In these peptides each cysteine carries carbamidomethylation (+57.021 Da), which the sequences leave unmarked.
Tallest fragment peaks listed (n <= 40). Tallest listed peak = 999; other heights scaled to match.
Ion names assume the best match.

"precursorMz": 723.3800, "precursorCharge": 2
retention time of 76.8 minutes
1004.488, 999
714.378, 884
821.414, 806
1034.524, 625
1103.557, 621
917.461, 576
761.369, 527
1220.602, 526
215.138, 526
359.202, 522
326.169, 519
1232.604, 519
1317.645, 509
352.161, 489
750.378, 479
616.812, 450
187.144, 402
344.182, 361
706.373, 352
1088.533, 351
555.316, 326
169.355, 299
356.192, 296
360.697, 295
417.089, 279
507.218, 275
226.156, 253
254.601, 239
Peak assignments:
b2	226.156
int(VEP)	326.169
y3	359.202
precursor-H2O 2+	714.378
y6	750.378
y7	821.414
y9	1034.524
y10	1220.602
y11	1317.645
Top candidate: KPWNVAYVEPSR
Assignment confidence: very high, 99%
Calculated monoisotopic mass: 1444.7463 Da; Share of listed intensity explained: 39%; Bond coverage: 6 of 11; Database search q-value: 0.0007; Protein match: Glycine--tRNA ligase alpha subunit (glyQ, O67081); Species: Aquifex aeolicus; Precursor neutral mass: 1444.745 Da

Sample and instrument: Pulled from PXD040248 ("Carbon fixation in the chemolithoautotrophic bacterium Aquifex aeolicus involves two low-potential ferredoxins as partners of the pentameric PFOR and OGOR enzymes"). The specimen is from Aquifex aeolicus. Sample details: strain: VF5; material: cells; medium: SME mineral medium with thiosulfate under H2/CO2; time: late exponential phase; extract: total protein extract (5% SDS), S-Trap digestion. Protease used: trypsin. The instrument was Q Exactive, and the fragmentation method was HCD.